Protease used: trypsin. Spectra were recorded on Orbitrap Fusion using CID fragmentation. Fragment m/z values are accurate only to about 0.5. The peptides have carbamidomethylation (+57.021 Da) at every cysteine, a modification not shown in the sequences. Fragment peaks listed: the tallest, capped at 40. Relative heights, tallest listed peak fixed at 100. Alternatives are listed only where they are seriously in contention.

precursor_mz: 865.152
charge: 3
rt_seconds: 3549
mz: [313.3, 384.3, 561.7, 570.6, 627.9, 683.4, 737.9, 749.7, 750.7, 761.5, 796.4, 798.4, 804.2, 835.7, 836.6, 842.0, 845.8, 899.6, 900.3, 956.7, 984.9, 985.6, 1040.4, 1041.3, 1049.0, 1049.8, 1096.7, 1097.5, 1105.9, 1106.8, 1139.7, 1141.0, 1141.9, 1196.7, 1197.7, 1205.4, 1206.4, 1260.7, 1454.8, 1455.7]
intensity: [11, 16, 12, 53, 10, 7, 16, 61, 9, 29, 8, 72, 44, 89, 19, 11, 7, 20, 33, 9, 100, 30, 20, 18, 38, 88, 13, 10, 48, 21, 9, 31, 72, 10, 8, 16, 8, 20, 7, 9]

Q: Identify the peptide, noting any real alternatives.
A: ALQAIEGLKGDNEDQNVGIALLRR
Conf.: almost certain

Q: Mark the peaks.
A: 313.3 is b3+; 384.3 is b4+; 570.6 is y10++; 627.9 is y11++; 683.4 is b7+; 737.9 is y20+++; 749.7 is y13++; 761.5 is y21+++; 796.4 is b8+; 798.4 is y7+; 804.2 is y22+++; 835.7 is y15++; 899.6 is y16++; 984.9 is y18++; 1049.0 is y19++; 1096.7 is b11+; 1097.5 is b11+ iso1; 1105.9 is y20++; 1139.7 is y10+; 1141.0 is y21++; 1205.4 is y22++; 1454.8 is b14+

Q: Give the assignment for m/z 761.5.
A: The ion observed at m/z 761.5 is y21+++. It represents the last 21 residues (AIEGLKGDNEDQNVGIALLRR), charge 3+.

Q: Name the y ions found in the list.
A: y7, y10, y11, y13, y15, y16, y18, y19, y20, y21 and y22.

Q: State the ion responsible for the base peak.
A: m/z 984.9 corresponds to y18++, i.e. the last 18 residues (GLKGDNEDQNVGIALLRR), charge 2+.

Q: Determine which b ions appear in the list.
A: b3, b4, b7, b8, b11 and b14.